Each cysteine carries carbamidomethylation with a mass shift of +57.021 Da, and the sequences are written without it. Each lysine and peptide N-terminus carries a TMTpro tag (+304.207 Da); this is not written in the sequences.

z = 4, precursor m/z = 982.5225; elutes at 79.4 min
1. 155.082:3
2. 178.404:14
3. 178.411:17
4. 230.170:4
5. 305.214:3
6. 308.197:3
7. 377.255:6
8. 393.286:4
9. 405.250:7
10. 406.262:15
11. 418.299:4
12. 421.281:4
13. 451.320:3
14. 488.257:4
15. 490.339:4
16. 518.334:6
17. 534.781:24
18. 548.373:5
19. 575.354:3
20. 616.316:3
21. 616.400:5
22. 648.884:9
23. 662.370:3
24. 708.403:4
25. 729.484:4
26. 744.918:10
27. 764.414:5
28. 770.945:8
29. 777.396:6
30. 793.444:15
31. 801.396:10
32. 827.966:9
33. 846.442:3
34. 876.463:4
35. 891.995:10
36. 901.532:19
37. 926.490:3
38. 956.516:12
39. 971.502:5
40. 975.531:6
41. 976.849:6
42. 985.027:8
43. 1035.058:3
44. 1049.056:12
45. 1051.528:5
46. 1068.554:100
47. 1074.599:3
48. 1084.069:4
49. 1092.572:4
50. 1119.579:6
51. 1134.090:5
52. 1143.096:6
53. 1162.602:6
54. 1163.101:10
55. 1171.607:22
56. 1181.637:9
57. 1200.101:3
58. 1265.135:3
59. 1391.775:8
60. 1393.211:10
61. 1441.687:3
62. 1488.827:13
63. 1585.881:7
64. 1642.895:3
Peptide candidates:
#1 TPLLGDGPR(+14.02)APFNQEGQSTGPPPLIPGLGQQGAQGR [0.85]
Calculated mass: 3926.0723 Da; Precursor error: -2.9 ppm; Matched intensity: 75%
Fragment assignments:
155.082 internal-GP
305.214 tag ion
308.197 internal-PPL
405.250 internal-PPPL
406.262 b1
421.281 internal-PPLI
488.257 y5
518.334 internal-PPPLI
534.781 y11²⁺
575.354 internal-PPLIPG
616.316 y6
616.400 b3
648.884 b10²⁺
729.484 b4
744.918 y15²⁺
770.945 b12²⁺
793.444 y16²⁺
801.396 y8
827.966 b13²⁺
891.995 b14²⁺
901.532 b6
956.516 b15²⁺
971.502 y10
985.027 b16²⁺
1049.056 b17²⁺
1051.528 y11-NH3
1068.554 y11
1092.572 b18²⁺
1134.090 b19-H2O²⁺
1143.096 b19²⁺
1162.602 b20-H2O²⁺
1163.101 b20-NH3²⁺
1171.607 b20²⁺
1181.637 y12
1391.775 y14
1488.827 y15
1585.881 y16
1642.895 y17

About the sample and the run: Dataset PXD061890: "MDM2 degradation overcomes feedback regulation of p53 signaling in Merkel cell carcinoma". Sample species: Homo sapiens. The sample was digested using trypsin. Instrument and fragmentation method: Orbitrap Fusion Lumos, HCD.